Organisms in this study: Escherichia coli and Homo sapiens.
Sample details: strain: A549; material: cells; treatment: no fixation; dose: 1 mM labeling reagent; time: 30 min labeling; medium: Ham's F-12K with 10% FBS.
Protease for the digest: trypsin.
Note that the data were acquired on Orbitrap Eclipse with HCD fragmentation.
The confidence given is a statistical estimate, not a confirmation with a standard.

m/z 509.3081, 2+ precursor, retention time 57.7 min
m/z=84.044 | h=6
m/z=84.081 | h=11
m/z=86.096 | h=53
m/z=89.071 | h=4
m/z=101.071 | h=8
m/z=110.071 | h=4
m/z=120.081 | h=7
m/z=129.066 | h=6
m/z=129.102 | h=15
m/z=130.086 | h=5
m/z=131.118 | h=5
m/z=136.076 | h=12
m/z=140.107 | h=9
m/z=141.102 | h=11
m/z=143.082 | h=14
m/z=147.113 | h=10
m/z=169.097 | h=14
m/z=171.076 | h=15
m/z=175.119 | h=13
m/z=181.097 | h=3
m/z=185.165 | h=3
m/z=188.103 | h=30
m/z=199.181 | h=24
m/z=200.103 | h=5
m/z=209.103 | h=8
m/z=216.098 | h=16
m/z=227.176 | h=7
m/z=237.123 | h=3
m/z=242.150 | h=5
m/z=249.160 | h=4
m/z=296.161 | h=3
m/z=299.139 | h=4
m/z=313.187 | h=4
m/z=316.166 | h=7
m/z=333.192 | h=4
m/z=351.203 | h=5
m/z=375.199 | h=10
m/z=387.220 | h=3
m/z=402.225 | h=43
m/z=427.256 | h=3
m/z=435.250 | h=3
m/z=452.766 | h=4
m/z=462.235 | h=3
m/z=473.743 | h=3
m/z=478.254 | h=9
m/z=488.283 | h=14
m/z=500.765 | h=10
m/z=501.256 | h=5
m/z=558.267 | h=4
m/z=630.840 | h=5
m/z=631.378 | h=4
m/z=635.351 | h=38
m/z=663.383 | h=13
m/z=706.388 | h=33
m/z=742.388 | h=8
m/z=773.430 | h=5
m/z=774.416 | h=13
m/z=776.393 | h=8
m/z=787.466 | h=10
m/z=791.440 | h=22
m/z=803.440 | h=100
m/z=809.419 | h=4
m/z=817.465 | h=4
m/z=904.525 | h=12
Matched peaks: 147.113 -> y1 | 351.203 -> y3 | 663.383 -> y5 | 791.440 -> y6 | 904.525 -> y7 | 452.766 -> y7++ | 227.176 -> b2 | 129.102 -> y1-H2O | 130.086 -> y1-NH3 | 333.192 -> y3-H2O | 462.235 -> y4-NH3 | 774.416 -> y6-NH3 | 199.181 -> a2 | 84.044 -> imm(Q-NH3) | 84.081 -> imm(K-NH3) | 86.096 -> imm(L/I) | 101.071 -> imm(Q) | 120.081 -> imm(F)
Putative peptide: ILQK(+56.03)QGFK
ID confidence: fairly high
Mods: propionylation on K4
Formula: C48H80N12O12
Calculated mass: 1016.6019 Da
Intensity explained: 29%
Protein's organism: Homo sapiens
Observed mass: 1016.602 Da
Order not shown by the fragments: K4-Q5, G6-F7